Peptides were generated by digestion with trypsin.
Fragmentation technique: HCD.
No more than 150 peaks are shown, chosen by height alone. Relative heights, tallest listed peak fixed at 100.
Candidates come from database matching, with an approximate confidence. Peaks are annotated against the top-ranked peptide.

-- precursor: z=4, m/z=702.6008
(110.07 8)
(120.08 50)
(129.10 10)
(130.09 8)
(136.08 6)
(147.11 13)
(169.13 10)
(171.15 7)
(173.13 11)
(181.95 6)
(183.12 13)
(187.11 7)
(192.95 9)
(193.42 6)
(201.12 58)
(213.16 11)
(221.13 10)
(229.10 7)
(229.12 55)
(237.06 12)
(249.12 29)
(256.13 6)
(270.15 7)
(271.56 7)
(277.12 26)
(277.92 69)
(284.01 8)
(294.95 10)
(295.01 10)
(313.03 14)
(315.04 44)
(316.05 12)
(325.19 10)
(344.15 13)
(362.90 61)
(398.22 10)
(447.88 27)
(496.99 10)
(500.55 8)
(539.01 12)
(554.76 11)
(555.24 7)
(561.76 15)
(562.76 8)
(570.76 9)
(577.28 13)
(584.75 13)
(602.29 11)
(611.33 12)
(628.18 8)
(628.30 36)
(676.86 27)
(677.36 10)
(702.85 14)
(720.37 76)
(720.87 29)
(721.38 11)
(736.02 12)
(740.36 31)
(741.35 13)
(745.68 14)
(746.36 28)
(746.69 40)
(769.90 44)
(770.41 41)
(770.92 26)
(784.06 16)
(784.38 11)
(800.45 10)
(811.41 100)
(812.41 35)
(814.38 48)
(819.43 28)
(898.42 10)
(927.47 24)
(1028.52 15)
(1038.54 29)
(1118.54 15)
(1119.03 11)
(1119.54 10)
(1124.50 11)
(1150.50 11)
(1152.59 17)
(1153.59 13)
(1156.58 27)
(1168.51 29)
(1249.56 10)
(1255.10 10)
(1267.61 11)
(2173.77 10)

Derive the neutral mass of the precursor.
The calculation (m/z − 1.00728) × 4 returns 2806.374 Da.

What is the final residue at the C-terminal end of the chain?
Lysine, written K.

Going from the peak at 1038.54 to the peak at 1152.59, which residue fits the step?
Taking the difference yields 114.05, in agreement with asparagine (N), residue mass 114.04.

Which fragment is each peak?
ion	m/z
immonium H	110.07
immonium F	120.08
y1-H2O	129.10
y1-NH3	130.09
y1	147.11
a2	249.12
b2	277.12
y3	398.22
y5	611.33
y12++	676.86
y12++ iso1	677.36
y13++	720.37
y13++ iso1	720.87
y14++	769.90
y14++ iso1	770.41
y7	811.41
y7 iso1	812.41
y15++	819.43
y9	1038.54
y10	1152.59
y10 iso1	1153.59
y21-NH3++	1156.58

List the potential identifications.
FETTM[+15.9949]TSWGLVVSSINNIAENVNHK
P(correct): 99%
Also possible: nothing close

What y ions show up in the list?
y1, y3, y5, y7, y9, y10, y12, y13, y14 and y15.

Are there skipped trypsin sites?
There are none.